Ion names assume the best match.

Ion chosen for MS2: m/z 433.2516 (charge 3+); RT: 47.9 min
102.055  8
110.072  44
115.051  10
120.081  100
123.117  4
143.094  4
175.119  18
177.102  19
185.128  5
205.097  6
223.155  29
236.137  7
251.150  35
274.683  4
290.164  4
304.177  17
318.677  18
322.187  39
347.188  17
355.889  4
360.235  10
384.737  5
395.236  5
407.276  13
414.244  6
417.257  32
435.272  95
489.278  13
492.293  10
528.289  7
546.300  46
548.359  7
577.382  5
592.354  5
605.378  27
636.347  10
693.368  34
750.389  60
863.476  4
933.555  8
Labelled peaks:
ion	m/z
y1	175.119
y2	417.257
y3	546.300
y4	693.368
y4 2+	347.188
y5	750.389
y6	863.476
b2	251.150
b3	322.187
b4	435.272
b5	548.359
b5 2+	274.683
b6	605.378
y3-H2O	528.289
b3-H2O	304.177
a2	223.155
a4	407.276
a6	577.382
int. GF-CO	177.102
int. IA	185.128
int. GF	205.097
imm(E)	102.055
imm(H)	110.072
imm(F)	120.081
Rank 1: HIALLGFEK(gg)R
Conf.: near certain
PTMs: a diglycine remnant of ubiquitin on K9
Theoretical neutral mass: 1296.7303 Da
Precursor mass error: +2.1 ppm
Share of listed intensity explained: 85%
Source protein: Neutrophil cytosol factor 1 (Ncf1, Q09014)
Residues: 8-17
Measured neutral mass: 1296.733 Da

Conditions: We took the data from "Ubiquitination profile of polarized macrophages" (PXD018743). organism=Mus musculus. Sample details: material: macrophages; treatment: vehicle (PBS); extract: K-ε-GG ubiquitin remnant peptide enrichment. Digestion protease: trypsin. The spectra come from Q Exactive, and fragmentation was by HCD.